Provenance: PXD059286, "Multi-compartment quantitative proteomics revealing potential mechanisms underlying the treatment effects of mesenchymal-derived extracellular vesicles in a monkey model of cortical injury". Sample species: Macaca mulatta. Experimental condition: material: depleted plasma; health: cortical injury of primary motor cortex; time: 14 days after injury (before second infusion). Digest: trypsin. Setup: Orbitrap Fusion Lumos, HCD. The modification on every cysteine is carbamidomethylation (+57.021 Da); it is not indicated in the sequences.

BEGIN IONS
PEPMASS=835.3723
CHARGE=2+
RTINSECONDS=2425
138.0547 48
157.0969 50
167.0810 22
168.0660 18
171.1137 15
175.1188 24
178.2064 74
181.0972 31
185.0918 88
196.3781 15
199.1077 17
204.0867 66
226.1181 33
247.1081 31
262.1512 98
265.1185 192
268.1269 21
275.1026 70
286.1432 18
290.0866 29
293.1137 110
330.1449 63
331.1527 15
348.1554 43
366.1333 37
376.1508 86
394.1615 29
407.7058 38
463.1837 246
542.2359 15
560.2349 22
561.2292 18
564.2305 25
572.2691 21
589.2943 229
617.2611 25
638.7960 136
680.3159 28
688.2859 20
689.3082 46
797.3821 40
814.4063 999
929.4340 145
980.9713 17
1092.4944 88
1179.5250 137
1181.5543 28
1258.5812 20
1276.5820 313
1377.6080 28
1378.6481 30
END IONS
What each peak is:
mz,ion
175.1188,y1 +R
262.1512,y2 +S
589.2943,y5 +PTE
814.4063,y7 +PQ
407.7058,y7^2+
929.4340,y8 +D
1092.4944,y9 +Y
1179.5250,y10 +S
1276.5820,y11 +P
638.7960,y11^2+
293.1137,b2 +EY
394.1615,b3 +T
572.2691,y5-17
797.3821,y7-17
1258.5812,y11-18
680.3159,y12-18^2+
275.1026,b2-18
376.1508,b3-18
560.2349,b5-18
265.1185,a2
157.0969,int(PS-28)
167.0810,int(PS-18)
171.1137,int(TP-28)
181.0972,int(TP-18)
185.0918,int(PS)
199.1077,int(TP)
226.1181,int(PQ)
330.1449,int(PSY-18)
348.1554,int(PSY)
463.1837,int(PSYD)
Best candidate: EYTPSYDPQPTESR
Chance of being right: 99%
Modifications: none
Monoisotopic mass: 1668.7267 Da
Cleavages seen: 9 of 13
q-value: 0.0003
Organism: Macaca mulatta